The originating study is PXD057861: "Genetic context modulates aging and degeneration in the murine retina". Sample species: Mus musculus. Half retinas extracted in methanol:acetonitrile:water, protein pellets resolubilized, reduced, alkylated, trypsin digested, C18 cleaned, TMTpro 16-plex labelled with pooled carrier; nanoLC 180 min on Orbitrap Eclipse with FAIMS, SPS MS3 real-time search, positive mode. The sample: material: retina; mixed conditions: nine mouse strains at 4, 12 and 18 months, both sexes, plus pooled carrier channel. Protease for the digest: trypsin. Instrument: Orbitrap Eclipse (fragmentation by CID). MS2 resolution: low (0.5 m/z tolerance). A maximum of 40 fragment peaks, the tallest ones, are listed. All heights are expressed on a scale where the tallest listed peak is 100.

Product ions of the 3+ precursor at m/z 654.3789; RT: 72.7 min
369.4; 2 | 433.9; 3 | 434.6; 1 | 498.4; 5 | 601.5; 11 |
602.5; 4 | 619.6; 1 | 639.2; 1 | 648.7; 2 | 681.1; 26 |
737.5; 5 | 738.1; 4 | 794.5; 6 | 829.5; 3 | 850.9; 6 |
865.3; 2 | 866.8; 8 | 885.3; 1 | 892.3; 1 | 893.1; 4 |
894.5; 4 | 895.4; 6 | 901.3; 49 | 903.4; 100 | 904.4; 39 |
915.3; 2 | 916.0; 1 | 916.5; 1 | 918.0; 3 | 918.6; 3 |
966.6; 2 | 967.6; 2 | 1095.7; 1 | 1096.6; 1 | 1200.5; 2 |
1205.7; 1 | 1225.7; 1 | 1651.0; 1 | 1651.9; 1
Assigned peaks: 433.9 b2^2+; 498.4 b3^2+; 601.5 y5; 602.5 y5 iso1; 681.1 b6^2+; 850.9 b9^2+; 866.8 b2; 894.5 b10^2+; 966.6 y8; 1095.7 y9; 1096.6 y9 iso1
Best match: (tmtpro)-K(tmtpro)EESYDLILSR [firm, 99%]
PTMs: a TMTpro tag on the N-terminus and a TMTpro tag on K1
Monoisotopic mass: 1960.1126 Da
Precursor mass error: +1.1 ppm
Matched intensity: 23%
Bonds covered: 5 of 10
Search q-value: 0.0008
Protein match: Glutathione S-transferase A4 (Gsta4, P24472)
Protein positions: 117-127
Precursor neutral mass: 1960.115 Da
Termini: one end was not made by the enzyme
Stretches of unproven order: K1-E2, S4-D6